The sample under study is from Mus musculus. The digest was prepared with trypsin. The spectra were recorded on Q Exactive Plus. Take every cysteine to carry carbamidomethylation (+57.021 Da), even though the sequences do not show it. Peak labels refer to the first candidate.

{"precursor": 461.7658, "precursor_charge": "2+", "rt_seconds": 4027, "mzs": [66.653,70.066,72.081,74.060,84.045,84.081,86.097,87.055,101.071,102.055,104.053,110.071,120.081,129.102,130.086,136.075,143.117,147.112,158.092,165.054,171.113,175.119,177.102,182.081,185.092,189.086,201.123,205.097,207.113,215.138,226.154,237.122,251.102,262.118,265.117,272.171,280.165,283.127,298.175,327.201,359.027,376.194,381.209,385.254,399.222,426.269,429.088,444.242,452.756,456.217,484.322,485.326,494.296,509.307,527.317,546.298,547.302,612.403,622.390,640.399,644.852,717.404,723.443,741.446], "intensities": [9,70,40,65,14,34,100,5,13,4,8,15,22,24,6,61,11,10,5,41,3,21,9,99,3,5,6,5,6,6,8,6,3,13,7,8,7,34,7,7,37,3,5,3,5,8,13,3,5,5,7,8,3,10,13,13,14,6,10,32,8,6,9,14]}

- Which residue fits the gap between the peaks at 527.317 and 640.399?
  For a gap of 113.082, the match is leucine or isoleucine (L/I), with residue mass 113.084.

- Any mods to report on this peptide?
  No, none.

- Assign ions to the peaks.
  [(70.066, "immonium P"), (72.081, "immonium V"), (74.060, "immonium T"), (84.081, "immonium K-17"), (86.097, "immonium L/I"), (136.075, "immonium Y"), (182.081, "y1"), (201.123, "internal-TV"), (215.138, "internal-TL"), (226.154, "b2"), (265.117, "y2-18"), (280.165, "internal-PTV-18"), (283.127, "y2"), (298.175, "internal-PTV"), (327.201, "b3"), (399.222, "internal-PTVT"), (426.269, "b4"), (452.756, "p-18(2+)"), (509.307, "b5-18"), (527.317, "b5"), (612.403, "a6"), (622.390, "b6-18"), (640.399, "b6"), (723.443, "b7-18"), (741.446, "b7")]

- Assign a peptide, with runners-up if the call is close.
  KPTVTLTY (99%)

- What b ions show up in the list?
  b2, b3, b4, b5, b6 and b7.

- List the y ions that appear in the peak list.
  y1 and y2.

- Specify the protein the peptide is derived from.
  Zinc finger CCCH domain-containing protein 14 (Zc3h14, Q8BJ05), residues 198 to 205.